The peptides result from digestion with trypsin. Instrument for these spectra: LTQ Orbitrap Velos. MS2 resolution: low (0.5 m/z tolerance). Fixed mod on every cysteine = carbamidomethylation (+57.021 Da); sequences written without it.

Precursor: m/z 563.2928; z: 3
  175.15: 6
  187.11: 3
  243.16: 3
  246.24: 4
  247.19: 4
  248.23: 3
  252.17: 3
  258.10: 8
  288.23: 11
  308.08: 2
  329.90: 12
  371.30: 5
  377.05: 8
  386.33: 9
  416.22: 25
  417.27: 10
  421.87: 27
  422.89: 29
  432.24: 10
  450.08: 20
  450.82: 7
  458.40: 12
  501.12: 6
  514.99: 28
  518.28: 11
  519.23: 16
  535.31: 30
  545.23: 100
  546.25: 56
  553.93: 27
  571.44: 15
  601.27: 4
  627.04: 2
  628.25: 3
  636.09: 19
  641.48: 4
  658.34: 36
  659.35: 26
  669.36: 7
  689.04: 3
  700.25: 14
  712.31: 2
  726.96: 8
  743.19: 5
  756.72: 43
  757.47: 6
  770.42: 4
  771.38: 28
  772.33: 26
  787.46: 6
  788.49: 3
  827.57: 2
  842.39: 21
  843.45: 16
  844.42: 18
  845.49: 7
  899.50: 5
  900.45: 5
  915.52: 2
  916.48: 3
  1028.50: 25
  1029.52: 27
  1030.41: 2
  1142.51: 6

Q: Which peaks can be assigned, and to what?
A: 175.15 (y1) | 288.23 (y2) | 545.23 (b4) | 700.25 (y12(2+)) | 757.47 (b13(2+)) | 771.38 (y13-H2O(2+)) | 916.48 (y8) | 1029.52 (y9 or b9)

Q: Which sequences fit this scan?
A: QCQQNLDAASKRLR
Match confidence: 85%
Alternatives: LEEKNRELEEELR isolated at M+1 (10%)
More than one sequence is compatible with the scan.

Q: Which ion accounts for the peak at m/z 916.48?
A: m/z 916.48, ion y8, the last 8 residues (DAASKRLR), charge 1+.

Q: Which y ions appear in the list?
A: y1, y2, y8 and y12.

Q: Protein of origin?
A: Mitotic spindle assembly checkpoint protein MAD1 (MAD1L1, Q9Y6D9), residues 133 to 146.